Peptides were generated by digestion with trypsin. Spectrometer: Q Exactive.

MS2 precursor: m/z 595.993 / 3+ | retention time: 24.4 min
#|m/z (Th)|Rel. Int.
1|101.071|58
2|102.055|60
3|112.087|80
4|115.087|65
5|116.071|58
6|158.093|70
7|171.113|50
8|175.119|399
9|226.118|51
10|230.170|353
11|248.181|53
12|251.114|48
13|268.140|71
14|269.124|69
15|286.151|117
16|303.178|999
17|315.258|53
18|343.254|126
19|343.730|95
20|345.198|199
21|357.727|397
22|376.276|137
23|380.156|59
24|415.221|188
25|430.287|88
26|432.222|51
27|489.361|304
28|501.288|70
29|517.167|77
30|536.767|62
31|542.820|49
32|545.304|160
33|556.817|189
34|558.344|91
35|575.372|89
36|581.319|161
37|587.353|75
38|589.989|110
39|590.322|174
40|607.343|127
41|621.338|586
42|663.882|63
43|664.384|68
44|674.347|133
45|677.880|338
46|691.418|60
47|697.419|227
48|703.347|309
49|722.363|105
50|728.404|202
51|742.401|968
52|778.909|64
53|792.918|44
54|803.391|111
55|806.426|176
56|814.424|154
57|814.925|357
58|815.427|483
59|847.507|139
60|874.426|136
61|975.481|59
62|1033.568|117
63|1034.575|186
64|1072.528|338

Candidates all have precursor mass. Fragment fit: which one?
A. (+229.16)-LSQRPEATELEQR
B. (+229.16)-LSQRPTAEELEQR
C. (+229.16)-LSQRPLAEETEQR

The answer is B. Matched fragment ions of the b and y series: 18 for A, 20 for B and 14 for C.

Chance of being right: 99%
Marked peaks:
* 101.071 = imm Q
* 102.055 = imm E
* 112.087 = imm R-NH3
* 158.093 = y1-NH3
* 175.119 = y1
* 230.170 = intact tag
* 286.151 = y2-NH3
* 303.178 = y2
* 315.258 = a1
* 343.254 = b1
* 357.727 = b4++
* 430.287 = b2
* 432.222 = y3
* 536.767 = y9++
* 545.304 = y4
* 556.817 = b8++
* 558.344 = b3
* 589.989 = precursor-H2O+++
* 590.322 = precursor-NH3+++
* 621.338 = b9++
* 674.347 = y5
* 677.880 = b10++
* 697.419 = b4-NH3
* 722.363 = y12++
* 742.401 = b11++
* 803.391 = y6
* 806.426 = b12++
* 874.426 = y7
* 975.481 = y8
* 1072.528 = y9